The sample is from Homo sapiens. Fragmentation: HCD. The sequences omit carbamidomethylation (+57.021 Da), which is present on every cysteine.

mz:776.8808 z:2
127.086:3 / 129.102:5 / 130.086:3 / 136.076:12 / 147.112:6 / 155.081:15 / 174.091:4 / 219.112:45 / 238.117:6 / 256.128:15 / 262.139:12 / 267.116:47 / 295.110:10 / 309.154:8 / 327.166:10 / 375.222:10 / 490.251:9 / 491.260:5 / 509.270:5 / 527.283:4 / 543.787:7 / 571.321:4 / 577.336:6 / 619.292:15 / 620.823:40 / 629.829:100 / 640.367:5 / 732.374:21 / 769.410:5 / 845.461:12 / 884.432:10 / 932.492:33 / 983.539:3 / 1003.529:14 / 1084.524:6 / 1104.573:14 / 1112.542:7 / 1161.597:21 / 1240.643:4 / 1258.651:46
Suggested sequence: YMPGTASLIEDIDK
Match confidence: high, 99%
PTMs: none | Elemental formula: C68H109N15O24S | Calculated mass: 1551.7491 Da | Precursor mass error: -1.3 ppm | Taxon: Homo sapiens | Precursor neutral mass: 1551.747 Da
Assigned peaks:
127.09	int(PG-CO)
129.10	y1-H2O
130.09	y1-NH3
136.08	Imm-Y
147.11	y1
155.08	int(PG)
238.12	int(PGT-H2O)
256.13	int(PGT)
262.14	y2
267.12	a2
295.11	b2
327.17	int(PGTA)
375.22	y3
490.25	y4
527.28	int(PGTASL)
543.79	y10-H2O++
619.29	y5
620.82	y12-H2O++
629.83	y12++
732.37	y6
845.46	y7
932.49	y8
1003.53	y9
1104.57	y10
1161.60	y11
1240.64	y12-H2O
1258.65	y12